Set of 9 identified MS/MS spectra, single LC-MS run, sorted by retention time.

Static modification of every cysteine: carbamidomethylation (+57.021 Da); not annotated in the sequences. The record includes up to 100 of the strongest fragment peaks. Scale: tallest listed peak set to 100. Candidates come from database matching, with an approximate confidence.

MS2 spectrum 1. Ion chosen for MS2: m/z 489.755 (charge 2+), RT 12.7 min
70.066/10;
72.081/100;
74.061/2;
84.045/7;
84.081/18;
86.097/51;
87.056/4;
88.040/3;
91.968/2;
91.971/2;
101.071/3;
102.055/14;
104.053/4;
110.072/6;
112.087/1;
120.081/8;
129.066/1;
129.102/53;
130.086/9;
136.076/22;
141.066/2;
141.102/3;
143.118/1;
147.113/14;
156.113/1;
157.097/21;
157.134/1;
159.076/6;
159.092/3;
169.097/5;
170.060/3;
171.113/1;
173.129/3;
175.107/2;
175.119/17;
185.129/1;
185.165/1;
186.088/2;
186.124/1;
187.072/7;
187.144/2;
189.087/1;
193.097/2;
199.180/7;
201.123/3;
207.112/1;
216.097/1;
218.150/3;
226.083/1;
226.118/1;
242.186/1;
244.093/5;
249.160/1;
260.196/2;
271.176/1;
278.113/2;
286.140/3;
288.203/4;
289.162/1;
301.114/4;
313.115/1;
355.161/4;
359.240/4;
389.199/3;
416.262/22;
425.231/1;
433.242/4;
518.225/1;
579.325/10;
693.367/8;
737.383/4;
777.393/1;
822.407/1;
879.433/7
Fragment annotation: {"imm(V)": 72.081, "a2": 129.102, "imm(L/I)": 86.097, "y4": 416.262, "imm(Y)": 136.076, "b2": 157.097, "y1": 175.119, "imm(E)": 102.055, "y5": 579.325, "y6": 693.367, "y8": 879.433, "imm(E-18)": 84.045, "internal-GE": 187.072, "internal-GE-28": 159.076, "internal-EN": 244.093, "y2": 288.203, "imm(N)": 87.056, "internal-GEN": 301.114, "y3": 359.240, "internal-GA-28": 101.071, "b3": 286.140, "internal-NY": 278.113, "internal-EN-18": 226.083, "y7": 822.407, "internal-AI-28": 157.134, "internal-AI": 185.129, "y2-17": 271.176, "internal-EN-28": 216.097, "internal-GA": 129.066, "imm(R-17)": 112.087}
Matches: {"VGENYGAIR": "very strong"}
PTMs: none

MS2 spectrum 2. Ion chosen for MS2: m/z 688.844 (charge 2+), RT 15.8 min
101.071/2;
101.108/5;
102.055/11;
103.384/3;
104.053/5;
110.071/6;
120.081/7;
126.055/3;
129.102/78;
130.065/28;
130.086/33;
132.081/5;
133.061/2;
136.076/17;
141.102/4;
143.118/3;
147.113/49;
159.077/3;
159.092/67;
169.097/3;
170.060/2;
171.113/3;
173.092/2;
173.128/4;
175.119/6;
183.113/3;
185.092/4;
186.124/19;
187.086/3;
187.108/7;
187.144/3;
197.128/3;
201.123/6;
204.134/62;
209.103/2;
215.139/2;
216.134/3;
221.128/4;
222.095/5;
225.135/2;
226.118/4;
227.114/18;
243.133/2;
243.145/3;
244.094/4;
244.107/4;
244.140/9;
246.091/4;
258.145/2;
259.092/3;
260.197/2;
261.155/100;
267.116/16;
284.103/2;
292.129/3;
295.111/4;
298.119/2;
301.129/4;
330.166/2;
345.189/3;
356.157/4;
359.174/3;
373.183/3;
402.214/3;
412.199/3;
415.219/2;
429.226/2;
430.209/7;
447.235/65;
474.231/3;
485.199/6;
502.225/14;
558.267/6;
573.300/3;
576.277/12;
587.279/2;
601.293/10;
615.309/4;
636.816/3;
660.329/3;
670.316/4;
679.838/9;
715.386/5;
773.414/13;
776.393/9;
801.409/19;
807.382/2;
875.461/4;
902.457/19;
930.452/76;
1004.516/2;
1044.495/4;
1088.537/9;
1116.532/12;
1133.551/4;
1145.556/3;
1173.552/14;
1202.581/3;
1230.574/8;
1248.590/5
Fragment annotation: {"y3": 261.155, "y1-18": 129.102, "b8": 930.452, "imm(W)": 159.092, "y4": 447.235, "y2": 204.134, "y1": 147.113, "y1-17": 130.086, "b7": 801.409, "a8": 902.457, "y2-18": 186.124, "b2-17": 227.114, "b4": 502.225, "b10": 1173.552, "a7": 773.414, "y5": 576.277, "b9": 1116.532, "imm(E)": 102.055, "b5": 601.293, "b2": 244.140, "prec-18^2+": 679.838, "a9": 1088.537, "y7": 776.393, "b11": 1230.574, "y4-17": 430.209, "y2-17": 187.108, "y5-18": 558.267, "b4-17": 485.199, "internal-SL": 201.123, "imm(K)": 101.108, "y8": 875.461, "internal-SL-28": 173.128, "b6-18": 670.316, "internal-WGG": 301.129, "y10": 1133.551, "internal-WG": 244.107, "b3-17": 356.157, "b3": 373.183, "a11": 1202.581, "a5": 573.300, "a4": 474.231, "y3-18": 243.145, "y11-17^2+": 636.816, "internal-EE": 259.092, "a10": 1145.556, "internal-SL-18": 183.113, "internal-LE": 243.133, "internal-SLE": 330.166, "y8-18^2+": 429.226, "internal-LE-28": 215.139, "b10^2+": 587.279}
Matches: {"SREEVSLEWGGK": "very strong"}
PTMs: none

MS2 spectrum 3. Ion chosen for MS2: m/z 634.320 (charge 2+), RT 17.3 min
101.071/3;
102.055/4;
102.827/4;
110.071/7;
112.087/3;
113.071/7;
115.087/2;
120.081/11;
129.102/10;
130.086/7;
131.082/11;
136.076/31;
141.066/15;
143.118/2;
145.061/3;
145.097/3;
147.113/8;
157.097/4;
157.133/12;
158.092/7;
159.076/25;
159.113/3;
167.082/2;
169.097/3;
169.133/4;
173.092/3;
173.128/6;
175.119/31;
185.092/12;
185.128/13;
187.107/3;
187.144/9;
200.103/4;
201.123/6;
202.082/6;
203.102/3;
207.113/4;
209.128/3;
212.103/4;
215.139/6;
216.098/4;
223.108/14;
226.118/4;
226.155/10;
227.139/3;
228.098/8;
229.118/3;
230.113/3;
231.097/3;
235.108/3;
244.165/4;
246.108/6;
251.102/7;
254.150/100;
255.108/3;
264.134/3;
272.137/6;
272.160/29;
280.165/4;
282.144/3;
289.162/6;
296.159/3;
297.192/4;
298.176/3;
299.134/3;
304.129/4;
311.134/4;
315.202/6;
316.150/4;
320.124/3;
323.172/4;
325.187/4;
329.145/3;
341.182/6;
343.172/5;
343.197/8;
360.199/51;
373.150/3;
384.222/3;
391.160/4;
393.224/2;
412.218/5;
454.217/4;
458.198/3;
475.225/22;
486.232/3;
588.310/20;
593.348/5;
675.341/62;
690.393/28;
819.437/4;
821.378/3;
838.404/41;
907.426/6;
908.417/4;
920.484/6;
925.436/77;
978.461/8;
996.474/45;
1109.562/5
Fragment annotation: {"b3-18": 254.150, "y8": 925.436, "y6": 675.341, "y3": 360.199, "y9": 996.474, "y7": 838.404, "y1": 175.119, "imm(Y)": 136.076, "b3": 272.160, "b2": 159.076, "y4": 475.225, "y5": 588.310, "b2-18": 141.066, "internal-SY-28": 223.108, "internal-LA": 185.128, "internal-LA-28": 157.133, "a2": 131.082, "internal-TL-28": 187.144, "b4": 343.197, "y9-18": 978.461, "internal-SY": 251.102, "y1-17": 158.092, "internal-SL-28": 173.128, "y8-18": 907.426, "internal-SL": 201.123, "internal-TL": 215.139, "y2": 289.162, "a4": 315.202, "y2-17": 272.137, "y10": 1109.562, "y3-17": 343.172, "b5-18": 412.218, "b4-18": 325.187, "y8-18^2+": 454.217, "a3": 244.165, "internal-SLD": 316.150, "y8-17": 908.417, "imm(R-17)": 112.087, "y4-17": 458.198, "internal-LD": 229.118, "y7-17": 821.378}
Matches: {"GTLASYSLDANR": "very strong"}
PTMs: none

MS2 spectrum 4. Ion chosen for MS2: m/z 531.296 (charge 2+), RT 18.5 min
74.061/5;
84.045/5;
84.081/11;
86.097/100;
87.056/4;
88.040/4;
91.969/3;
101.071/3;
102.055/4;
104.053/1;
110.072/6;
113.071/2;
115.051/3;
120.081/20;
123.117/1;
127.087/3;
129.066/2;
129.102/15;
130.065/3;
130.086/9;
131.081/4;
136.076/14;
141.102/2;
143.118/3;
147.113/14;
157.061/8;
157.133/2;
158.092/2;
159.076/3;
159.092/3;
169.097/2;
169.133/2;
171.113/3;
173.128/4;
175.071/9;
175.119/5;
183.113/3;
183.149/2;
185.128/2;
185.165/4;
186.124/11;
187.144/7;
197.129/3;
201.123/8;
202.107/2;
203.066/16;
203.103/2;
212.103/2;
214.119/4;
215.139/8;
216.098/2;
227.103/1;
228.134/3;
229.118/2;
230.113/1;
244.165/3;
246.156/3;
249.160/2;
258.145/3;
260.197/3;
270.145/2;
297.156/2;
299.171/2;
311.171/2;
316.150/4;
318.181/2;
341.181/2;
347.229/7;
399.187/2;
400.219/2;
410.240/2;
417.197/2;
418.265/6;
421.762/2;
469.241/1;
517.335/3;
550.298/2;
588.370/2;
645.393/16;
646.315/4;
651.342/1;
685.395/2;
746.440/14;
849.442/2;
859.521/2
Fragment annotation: {"imm(L/I)": 86.097, "y7": 645.393, "b2": 203.066, "y1-18": 129.102, "y1": 147.113, "y8": 746.440, "imm(K-17)": 84.081, "a2": 175.071, "y1-17": 130.086, "internal-SI": 201.123, "internal-LT": 215.139, "y3": 347.229, "internal-LT-28": 187.144, "y4": 418.265, "imm(T)": 74.061, "b3": 316.150, "internal-TG-28": 131.081, "imm(D)": 88.040, "internal-SI-28": 173.128, "y5": 517.335, "y2": 260.197, "internal-GA-28": 101.071, "internal-GAV": 228.134, "internal-AV": 171.113, "internal-VAS": 258.145, "internal-TG": 159.076, "internal-AV-28": 143.118, "internal-LT-18": 197.129, "internal-SI-18": 183.113, "y6": 588.370, "internal-DL": 229.118, "y9": 859.521, "internal-GAVA": 299.171, "b4": 417.197, "internal-GA": 129.066, "internal-TGA-18": 212.103, "b4-18": 399.187, "internal-TGA": 230.113}
Matches: {"SDLTGAVASIK": "very strong"}
PTMs: none

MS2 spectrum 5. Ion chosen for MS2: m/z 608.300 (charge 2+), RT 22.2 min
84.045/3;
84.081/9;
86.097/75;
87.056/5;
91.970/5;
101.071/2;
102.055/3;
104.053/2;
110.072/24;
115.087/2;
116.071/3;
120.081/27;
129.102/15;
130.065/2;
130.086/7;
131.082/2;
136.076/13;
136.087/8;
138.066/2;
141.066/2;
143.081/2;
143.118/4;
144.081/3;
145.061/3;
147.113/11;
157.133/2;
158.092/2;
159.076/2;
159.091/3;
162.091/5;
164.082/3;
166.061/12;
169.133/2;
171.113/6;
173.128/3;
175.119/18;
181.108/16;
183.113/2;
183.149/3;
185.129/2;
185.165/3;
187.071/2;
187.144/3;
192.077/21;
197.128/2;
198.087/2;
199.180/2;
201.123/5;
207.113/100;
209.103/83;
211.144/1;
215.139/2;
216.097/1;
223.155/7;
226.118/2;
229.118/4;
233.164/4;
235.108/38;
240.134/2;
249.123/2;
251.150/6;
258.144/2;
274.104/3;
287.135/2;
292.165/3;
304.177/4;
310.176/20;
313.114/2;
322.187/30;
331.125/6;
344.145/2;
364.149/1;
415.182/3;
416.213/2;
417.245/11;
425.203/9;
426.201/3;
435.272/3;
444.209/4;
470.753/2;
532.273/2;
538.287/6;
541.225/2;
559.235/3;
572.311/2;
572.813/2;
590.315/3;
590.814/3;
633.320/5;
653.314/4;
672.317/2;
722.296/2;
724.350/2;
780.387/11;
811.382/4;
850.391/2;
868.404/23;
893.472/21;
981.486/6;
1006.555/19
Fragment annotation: {"a2": 207.113, "imm(L/I)": 86.097, "b2": 235.108, "imm(F)": 120.081, "y8": 868.404, "y2": 310.176, "y1-18": 129.102, "imm(Y)": 136.076, "y1": 147.113, "y3": 425.203, "imm(K-17)": 84.081, "y1-17": 130.086, "y4": 538.287, "internal-GSAD": 331.125, "y9": 981.486, "internal-IG": 171.113, "internal-DI-28": 201.123, "internal-IG-28": 143.118, "internal-DI": 229.118, "y7": 811.382, "y5": 653.314, "internal-SAD": 274.104, "internal-GS": 145.061, "y2-18": 292.165, "internal-ADID": 415.182, "y6": 724.350, "internal-SA": 159.076, "internal-DID": 344.145, "internal-GSA-18": 198.087, "internal-IGS": 258.144, "y8-18": 850.391, "internal-SA-18": 141.066, "internal-AD": 187.071, "internal-IGS-18": 240.134, "internal-SA-28": 131.082, "internal-GSA": 216.097}
Matches: {"SFIGSADIDYK": "very strong"}
PTMs: none
Probably mixed in: AHLLFTDLER [z=2] - y1 175.119, b2 209.103, b3 322.187, y3 417.245, b4 435.272, y4 532.273, y5 633.320, y6 780.387, y7 893.472, y8 1006.555

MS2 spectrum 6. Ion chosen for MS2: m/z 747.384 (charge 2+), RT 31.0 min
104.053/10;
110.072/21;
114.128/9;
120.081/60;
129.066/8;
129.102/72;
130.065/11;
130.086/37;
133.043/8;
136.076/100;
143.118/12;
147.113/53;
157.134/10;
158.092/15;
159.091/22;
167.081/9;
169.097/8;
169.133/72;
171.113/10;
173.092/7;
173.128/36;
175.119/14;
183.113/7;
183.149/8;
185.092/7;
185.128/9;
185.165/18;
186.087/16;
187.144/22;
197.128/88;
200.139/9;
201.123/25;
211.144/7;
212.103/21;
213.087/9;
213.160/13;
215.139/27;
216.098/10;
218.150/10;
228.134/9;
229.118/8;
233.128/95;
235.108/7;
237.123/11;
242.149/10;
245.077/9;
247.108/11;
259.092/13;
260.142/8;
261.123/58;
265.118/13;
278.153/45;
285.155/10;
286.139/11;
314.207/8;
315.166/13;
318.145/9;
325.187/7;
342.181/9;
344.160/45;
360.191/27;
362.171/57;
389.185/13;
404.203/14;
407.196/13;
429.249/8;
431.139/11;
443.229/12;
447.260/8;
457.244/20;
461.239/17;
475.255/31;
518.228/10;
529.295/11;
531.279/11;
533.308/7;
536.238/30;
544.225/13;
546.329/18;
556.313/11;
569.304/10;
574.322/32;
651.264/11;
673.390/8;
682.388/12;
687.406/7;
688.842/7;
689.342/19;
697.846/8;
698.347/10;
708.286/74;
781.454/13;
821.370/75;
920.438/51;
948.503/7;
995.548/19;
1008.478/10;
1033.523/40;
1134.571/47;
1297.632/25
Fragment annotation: {"imm(Y)": 136.076, "b2": 197.128, "y7": 821.370, "y6": 708.286, "y1-18": 129.102, "a2": 169.133, "y2-17": 261.123, "internal-PYT": 362.171, "y1": 147.113, "y8": 920.438, "y10": 1134.571, "internal-PYT-18": 344.160, "y2": 278.153, "y9": 1033.523, "y1-17": 130.086, "b5": 574.322, "internal-PYTL": 475.255, "y4": 536.238, "internal-TL": 215.139, "b3": 360.191, "y11": 1297.632, "internal-TL-28": 187.144, "internal-LV-28": 185.165, "a5": 546.329, "b4": 461.239, "y3-18": 389.185, "internal-YT": 265.118, "y3": 407.196, "internal-EE": 259.092, "internal-LV": 213.160, "internal-LG-28": 143.118, "b4-18": 443.229, "internal-YT-28": 237.123, "y5": 651.264, "b5-18": 556.313, "internal-YT-18": 247.108, "internal-GDEE": 431.139, "internal-LGD": 286.139, "imm(M)": 104.053, "internal-LG": 171.113, "y12^2+ 13C": 698.347, "y4-18": 518.228, "b3-18": 342.181, "internal-DE": 245.077, "y12^2+": 697.846, "internal-TLV": 314.207, "y2-18": 260.142, "b6": 673.390, "internal-PYTLVL": 687.406, "y12-18^2+": 688.842}
Matches: {"VPYTLVLGDEEMK": "very strong"}
PTMs: none

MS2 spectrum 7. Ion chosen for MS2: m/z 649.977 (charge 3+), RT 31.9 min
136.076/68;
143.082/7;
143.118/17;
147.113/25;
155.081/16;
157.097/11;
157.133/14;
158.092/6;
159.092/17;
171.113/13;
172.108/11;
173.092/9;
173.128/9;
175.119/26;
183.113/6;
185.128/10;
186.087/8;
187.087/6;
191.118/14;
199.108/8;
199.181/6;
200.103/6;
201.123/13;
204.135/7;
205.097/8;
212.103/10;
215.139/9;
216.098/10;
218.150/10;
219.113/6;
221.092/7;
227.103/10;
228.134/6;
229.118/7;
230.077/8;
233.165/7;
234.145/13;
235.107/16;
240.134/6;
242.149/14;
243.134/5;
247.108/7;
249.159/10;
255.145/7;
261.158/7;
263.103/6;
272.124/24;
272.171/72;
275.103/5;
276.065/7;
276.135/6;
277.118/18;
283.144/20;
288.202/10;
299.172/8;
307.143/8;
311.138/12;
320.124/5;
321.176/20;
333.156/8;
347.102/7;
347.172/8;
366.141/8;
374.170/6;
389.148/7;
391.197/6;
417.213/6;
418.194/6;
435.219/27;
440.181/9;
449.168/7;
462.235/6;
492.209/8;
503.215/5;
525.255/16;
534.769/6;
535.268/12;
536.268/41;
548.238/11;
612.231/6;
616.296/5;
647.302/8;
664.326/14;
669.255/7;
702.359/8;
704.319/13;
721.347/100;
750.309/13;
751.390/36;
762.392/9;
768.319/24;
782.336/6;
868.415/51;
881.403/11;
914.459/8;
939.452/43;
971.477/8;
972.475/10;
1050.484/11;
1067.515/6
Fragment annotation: {"y7": 721.347, "imm(Y)": 136.076, "y8": 868.415, "y9": 939.452, "y5": 536.268, "y4": 435.219, "y1": 147.113, "b7": 768.319, "b3": 272.124, "y3": 321.176, "internal-FE": 277.118, "internal-GI-28": 143.118, "y10-18^2+": 525.255, "internal-DF-28": 235.107, "internal-IQ": 242.149, "y6": 664.326, "internal-AF-28": 191.118, "internal-GI": 171.113, "y7-17": 704.319, "b7-18": 750.309, "y2": 234.145, "b5": 548.238, "b8": 881.403, "y10-17": 1050.484, "b2": 157.097, "internal-QA-28": 172.108, "internal-TN": 216.098, "internal-FEY": 440.181, "internal-GQ": 186.087, "internal-FG": 205.097, "internal-FGQ": 333.156, "internal-QAF": 347.172, "internal-GIQ": 299.172, "y6-17": 647.302, "internal-GDFE": 449.168, "internal-YG": 221.092, "internal-YGIQ": 462.235, "internal-QA": 200.103, "y4-17": 418.194, "internal-AF": 219.113, "y10": 1067.515, "y4-18": 417.213, "internal-GQ-28": 158.092, "internal-AFG": 276.135, "internal-DF": 263.103, "internal-GDF": 320.124}
Matches: {"VGDFEYGIQAFGQTNSSK": "very strong"}
PTMs: none

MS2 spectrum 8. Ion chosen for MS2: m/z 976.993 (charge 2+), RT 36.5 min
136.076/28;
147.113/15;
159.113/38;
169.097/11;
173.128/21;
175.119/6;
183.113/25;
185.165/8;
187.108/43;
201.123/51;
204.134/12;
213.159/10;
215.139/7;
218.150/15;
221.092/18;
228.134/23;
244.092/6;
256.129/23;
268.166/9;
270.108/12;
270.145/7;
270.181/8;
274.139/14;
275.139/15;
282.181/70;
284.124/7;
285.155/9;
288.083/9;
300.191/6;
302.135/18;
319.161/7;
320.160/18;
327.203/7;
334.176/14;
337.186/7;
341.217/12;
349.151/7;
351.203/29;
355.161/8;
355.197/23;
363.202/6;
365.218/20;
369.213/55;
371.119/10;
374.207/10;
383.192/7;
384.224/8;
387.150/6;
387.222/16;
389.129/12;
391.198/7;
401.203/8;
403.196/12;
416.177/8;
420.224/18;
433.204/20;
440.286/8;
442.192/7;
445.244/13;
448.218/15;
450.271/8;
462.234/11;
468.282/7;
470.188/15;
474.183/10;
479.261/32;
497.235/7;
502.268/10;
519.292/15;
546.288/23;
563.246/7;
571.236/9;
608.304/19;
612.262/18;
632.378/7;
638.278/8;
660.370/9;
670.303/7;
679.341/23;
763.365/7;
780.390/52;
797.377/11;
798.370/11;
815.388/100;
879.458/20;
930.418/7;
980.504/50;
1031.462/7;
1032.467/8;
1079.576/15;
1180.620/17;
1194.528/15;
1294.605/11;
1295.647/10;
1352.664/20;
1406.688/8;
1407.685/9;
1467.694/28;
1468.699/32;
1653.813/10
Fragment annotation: {"y8": 815.388, "y2-17": 187.108, "imm(Y)": 136.076, "internal-GVA": 228.134, "y5": 546.288, "y4": 433.204, "b3": 320.160, "y3-17": 302.135, "b2": 221.092, "internal-PGDIND": 612.262, "a5": 420.224, "b5": 448.218, "y11": 1194.528, "y1": 147.113, "internal-AGVL": 341.217, "y2": 204.134, "internal-DPG": 270.108, "y8-17": 798.370, "y8-18": 797.377, "b7": 660.370, "b14": 1407.685, "internal-GVAG": 285.155, "y13": 1406.688, "internal-GVL": 270.181, "y4-17": 416.177, "y10 13C": 1032.467, "internal-VAGV": 327.203, "internal-PGDIN": 497.235, "a7": 632.378, "b4": 391.198, "y3": 319.161, "y9": 930.418, "y10": 1031.462, "internal-PGDI": 383.192, "a4": 363.202}
Matches: {"YGVAGVLVYTDPGDINDGK": "strong"}
PTMs: none

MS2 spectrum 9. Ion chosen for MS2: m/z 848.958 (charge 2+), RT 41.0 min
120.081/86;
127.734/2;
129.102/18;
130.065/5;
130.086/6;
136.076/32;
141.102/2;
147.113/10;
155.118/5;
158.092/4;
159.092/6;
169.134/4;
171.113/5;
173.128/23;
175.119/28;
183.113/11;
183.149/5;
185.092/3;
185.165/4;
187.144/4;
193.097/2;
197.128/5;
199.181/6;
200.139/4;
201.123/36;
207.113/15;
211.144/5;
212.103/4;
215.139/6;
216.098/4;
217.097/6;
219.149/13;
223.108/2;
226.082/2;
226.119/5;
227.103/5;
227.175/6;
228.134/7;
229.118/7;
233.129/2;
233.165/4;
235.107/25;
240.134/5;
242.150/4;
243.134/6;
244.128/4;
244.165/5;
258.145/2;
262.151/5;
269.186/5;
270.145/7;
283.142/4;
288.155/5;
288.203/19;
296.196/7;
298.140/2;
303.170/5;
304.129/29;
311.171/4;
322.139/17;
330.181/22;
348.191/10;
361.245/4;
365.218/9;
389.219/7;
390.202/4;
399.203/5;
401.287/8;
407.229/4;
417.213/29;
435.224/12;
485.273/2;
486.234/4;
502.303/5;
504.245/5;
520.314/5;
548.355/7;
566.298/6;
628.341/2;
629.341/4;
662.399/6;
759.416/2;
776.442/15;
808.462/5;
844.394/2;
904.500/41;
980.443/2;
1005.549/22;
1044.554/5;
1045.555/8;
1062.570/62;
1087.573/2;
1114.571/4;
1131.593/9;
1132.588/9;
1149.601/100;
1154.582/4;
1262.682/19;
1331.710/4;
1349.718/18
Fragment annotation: {"y11": 1149.601, "imm(F)": 120.081, "y10": 1062.570, "y8": 904.500, "b2": 201.123, "b4-18": 417.213, "internal-SFS-18": 304.129, "y1": 175.119, "internal-SF": 235.107, "a2": 173.128, "y9": 1005.549, "b3-18": 330.181, "y12": 1262.682, "y2": 288.203, "y13": 1349.718, "internal-SFS": 322.139, "y6": 776.442, "internal-SF-28": 207.113, "b4": 435.224, "b2-18": 183.113, "b3": 348.191, "y11-18 13C": 1132.588, "y11-18": 1131.593, "y3": 401.287, "y4": 548.355, "internal-SLS-18": 270.145, "y5": 662.399, "internal-SF-18": 217.097, "internal-IL-28": 199.181, "y11-18^2+": 566.298, "internal-IL": 227.175, "internal-LSG-18": 240.134, "internal-SLS": 288.155, "y10-18": 1044.554, "a4": 407.229, "y13-18": 1331.710, "y1-17": 158.092, "internal-GTG": 216.098, "internal-LSG": 258.145, "y6-17": 759.416}
Matches: {"ISFSLSGTGANNFILR": "very strong"}
PTMs: none

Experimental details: Proteolytic enzyme: trypsin. Acquired on Q Exactive with HCD.